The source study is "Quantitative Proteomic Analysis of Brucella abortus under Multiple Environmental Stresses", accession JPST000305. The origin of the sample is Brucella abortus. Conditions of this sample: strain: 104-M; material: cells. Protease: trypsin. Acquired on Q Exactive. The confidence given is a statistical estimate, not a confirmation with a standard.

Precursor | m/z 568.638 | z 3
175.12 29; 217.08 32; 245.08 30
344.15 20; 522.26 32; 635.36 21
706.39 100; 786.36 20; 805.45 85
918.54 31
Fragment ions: y1 (175.12) | a2 (217.08) | b2 (245.08) | int(TGAN) (344.15) | y4 (522.26) | y5 (635.36) | y6 (706.39) | b8 (786.36) | y7 (805.45) | y8 (918.54)
Likeliest peptide: DEVTGANVLVAIFAER
Probability correct: 90%
PTMs: none
Source protein: ClpA, ATP-dependent Clp protease, ATP-binding subunit ClpA (clpA, Q57CX0)
Protein positions: 102-117
Precursor neutral mass: 1702.892 Da